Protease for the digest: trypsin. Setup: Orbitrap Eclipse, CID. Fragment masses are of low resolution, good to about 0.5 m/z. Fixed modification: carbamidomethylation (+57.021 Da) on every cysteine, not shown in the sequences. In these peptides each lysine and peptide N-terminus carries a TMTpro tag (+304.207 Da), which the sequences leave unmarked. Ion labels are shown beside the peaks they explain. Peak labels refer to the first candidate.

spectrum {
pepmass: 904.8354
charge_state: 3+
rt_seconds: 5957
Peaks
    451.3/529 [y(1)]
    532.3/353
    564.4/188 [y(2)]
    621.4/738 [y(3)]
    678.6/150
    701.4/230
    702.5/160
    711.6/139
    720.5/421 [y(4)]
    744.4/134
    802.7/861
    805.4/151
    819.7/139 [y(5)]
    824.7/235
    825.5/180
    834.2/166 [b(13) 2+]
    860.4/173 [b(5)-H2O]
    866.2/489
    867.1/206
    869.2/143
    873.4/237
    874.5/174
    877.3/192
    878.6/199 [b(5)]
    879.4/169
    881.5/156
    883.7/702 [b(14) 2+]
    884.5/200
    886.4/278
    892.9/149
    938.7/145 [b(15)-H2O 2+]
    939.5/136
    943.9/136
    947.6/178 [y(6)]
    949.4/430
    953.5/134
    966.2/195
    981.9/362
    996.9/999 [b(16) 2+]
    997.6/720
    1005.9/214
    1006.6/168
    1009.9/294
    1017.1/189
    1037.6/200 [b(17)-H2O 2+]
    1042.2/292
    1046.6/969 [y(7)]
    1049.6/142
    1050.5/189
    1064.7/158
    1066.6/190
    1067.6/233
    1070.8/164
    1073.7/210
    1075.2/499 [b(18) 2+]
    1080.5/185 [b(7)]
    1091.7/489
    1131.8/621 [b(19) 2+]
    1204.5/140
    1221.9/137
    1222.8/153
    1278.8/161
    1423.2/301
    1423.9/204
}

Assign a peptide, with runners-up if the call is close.
VMDDIMASNLNSAVQVVGLK (confidence 0.99)

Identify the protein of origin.
Armadillo repeat-containing X-linked protein 2 (ARMCX2, Q7L311), residues 472 to 491.